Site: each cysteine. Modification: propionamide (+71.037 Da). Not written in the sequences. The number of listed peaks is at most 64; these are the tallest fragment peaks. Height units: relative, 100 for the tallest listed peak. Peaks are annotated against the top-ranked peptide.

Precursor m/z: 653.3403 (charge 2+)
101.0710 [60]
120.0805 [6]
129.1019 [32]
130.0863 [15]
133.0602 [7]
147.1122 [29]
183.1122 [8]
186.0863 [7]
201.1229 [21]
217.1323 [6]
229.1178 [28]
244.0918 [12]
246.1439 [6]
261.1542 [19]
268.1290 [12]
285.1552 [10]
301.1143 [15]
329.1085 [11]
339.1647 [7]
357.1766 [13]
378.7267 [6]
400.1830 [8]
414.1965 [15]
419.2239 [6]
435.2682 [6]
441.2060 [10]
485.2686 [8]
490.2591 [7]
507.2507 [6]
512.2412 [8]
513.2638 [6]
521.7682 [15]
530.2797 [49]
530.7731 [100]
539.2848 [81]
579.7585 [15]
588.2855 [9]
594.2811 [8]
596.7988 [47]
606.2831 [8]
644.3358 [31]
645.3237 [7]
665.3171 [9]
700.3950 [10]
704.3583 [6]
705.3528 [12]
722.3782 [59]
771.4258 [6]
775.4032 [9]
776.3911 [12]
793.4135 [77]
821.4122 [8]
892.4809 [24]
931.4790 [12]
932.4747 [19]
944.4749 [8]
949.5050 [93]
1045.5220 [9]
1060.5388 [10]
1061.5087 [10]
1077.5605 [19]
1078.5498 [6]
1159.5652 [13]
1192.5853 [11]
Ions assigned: -
Best candidate: none found

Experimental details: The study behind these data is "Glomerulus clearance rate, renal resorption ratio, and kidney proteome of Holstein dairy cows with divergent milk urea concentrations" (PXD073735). Origin (species): Bos taurus. Sample conditions: strain: German Holstein; material: kidney cortex and medulla; medium: total mixed ration, 15% crude protein. The proteins had been digested by trypsin. Source instrument: Q Exactive HF.